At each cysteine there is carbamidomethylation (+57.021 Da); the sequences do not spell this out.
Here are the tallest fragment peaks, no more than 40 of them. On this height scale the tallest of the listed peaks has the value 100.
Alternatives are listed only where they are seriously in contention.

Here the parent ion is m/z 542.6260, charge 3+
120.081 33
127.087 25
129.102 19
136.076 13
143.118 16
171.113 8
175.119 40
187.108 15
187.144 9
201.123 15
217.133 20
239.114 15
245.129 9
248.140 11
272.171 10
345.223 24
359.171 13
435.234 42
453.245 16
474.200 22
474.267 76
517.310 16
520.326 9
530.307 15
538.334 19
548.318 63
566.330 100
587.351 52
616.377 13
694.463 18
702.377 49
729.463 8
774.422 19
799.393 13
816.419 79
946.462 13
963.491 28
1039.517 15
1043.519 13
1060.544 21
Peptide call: HTLTLPFNDIEAVR - very high
Molecular formula: C73H116N20O22 | Monoisotopic mass: 1624.8573 Da | Mass error: -0.7 ppm | Protein: Glutamate-1-semialdehyde 2,1-aminomutase (hemL, P48247) | Taxon: Pseudomonas aeruginosa | Observed mass: 1624.856 Da
Annotation:
| m/z | ion |
|---|---|
| 120.081 | imm(F) |
| 143.118 | int AV-CO |
| 171.113 | int AV |
| 175.119 | y1 |
| 217.133 | int PF-CO |
| 239.114 | b2 |
| 245.129 | int PF |
| 345.223 | y3 |
| 359.171 | int PFN |
| 435.234 | b4-H2O |
| 453.245 | b4 |
| 474.200 | int PFND |
| 474.267 | y4 |
| 538.334 | a5 |
| 548.318 | b5-H2O |
| 566.330 | b5 |
| 587.351 | y5 |
| 702.377 | y6 |
| 799.393 | y7-NH3 |
| 816.419 | y7 |
| 946.462 | y8-NH3 |
| 963.491 | y8 |
| 1039.517 | b9 |
| 1043.519 | y9-NH3 |
| 1060.544 | y9 |

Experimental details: Sample species: Pseudomonas aeruginosa BWHPSA046. Sample conditions: strain: PAO1; material: total cell lysate; extract: streptavidin enrichment of desthiobiotin-clicked proteins. Peptides were produced with trypsin as the protease. Spectrometer: Q Exactive Plus. Peaks come from MaxQuant's processed lists, in which most multiply charged fragments are given as 1+.